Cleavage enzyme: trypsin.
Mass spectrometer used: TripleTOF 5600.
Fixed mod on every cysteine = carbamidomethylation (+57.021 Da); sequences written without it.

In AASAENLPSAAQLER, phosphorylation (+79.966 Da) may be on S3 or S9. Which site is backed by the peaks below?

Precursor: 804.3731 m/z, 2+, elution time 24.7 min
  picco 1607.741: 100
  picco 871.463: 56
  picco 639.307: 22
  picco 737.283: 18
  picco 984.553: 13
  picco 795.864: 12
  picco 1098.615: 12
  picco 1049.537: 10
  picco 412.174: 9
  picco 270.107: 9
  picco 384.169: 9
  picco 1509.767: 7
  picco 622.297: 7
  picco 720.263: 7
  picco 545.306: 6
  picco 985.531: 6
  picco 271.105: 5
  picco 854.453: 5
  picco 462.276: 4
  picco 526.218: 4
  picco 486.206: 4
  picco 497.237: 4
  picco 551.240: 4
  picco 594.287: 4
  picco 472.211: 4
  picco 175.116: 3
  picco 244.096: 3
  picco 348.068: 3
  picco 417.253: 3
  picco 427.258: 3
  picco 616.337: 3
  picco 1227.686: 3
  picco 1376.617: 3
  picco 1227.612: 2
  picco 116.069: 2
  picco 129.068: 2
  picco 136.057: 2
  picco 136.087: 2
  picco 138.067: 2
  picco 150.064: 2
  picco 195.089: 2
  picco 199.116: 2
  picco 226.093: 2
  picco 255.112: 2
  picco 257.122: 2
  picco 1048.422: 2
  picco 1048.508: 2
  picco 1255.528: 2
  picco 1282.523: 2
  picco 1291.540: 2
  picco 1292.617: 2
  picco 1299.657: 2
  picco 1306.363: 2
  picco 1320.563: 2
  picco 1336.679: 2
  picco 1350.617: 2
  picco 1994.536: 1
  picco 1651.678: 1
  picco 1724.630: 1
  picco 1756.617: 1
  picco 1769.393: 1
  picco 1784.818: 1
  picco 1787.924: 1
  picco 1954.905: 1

site: S3 | peptide: AAS(ph)AENLPSAAQLER. Putting the modification on S3 matches b7 at 737.283, y8 at 871.463 and y9 at 984.553; putting it on S9 does not.

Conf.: 99%
Annotation: {"y1": 175.116, "y3": 417.253, "b6-98": 526.218, "y4": 545.306, "y5": 616.337, "b7-98": 639.307, "b7-17": 720.263, "b7": 737.283, "p-17^2": 795.864, "y8-17": 854.453, "y8": 871.463, "y9": 984.553, "y11": 1227.612, "p": 1607.741}